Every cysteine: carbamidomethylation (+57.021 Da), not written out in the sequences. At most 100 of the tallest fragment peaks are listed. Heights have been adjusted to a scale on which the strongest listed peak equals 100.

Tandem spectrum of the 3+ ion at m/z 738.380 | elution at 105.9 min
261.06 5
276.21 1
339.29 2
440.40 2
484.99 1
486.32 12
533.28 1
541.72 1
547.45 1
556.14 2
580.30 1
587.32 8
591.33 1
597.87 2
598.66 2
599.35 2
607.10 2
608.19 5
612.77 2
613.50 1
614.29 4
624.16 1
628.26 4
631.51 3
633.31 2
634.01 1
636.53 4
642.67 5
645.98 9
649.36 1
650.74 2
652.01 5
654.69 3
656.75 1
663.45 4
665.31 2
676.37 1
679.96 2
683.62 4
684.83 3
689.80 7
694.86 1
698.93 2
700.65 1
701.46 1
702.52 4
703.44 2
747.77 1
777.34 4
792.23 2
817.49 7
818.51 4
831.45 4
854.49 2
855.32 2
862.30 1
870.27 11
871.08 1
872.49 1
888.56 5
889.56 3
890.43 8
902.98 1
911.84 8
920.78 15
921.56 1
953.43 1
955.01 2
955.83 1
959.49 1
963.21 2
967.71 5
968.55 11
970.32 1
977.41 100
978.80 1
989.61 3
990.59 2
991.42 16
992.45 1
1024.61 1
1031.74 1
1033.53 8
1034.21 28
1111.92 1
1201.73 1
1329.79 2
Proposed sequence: IDSHIGCAISGLTADARTIIE
Conf.: 99%
PTMs: only the fixed ones; Chemical formula: C93H157N27O33S; Bonds covered: 11 of 20; Neutral mass: 2212.118 Da
Ion assignments:
- y2, 261.06
- y5, 631.51
- y6, 702.52
- y7, 817.49
- y8, 888.56
- y9, 989.61
- b8, 854.49
- b9, 967.71
- b13^2, 663.45
- b17^2, 870.27
- b18^2, 920.78
- b19^2, 977.41
- b20^2, 1033.53
- y9-18^2, 486.32
- b19-18^3, 645.98
- y6+i, 703.44
- y7+i, 818.51
- y8+i, 889.56
- y9+i, 990.59

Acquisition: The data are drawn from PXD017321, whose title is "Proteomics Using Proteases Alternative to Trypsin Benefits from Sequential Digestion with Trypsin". The analysed material came from Schizosaccharomyces pombe OY26. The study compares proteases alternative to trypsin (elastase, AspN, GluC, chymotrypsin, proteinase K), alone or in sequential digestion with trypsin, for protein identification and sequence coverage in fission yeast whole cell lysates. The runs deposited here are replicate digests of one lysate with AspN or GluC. The sample: strain: oy26; material: whole cell lysate; extract: in-gel digest with GluC. Peptides were produced with Glu-C as the protease. Acquired on LTQ Orbitrap Elite with CID. Low-resolution MS/MS; allow 0.5 m/z on fragment masses.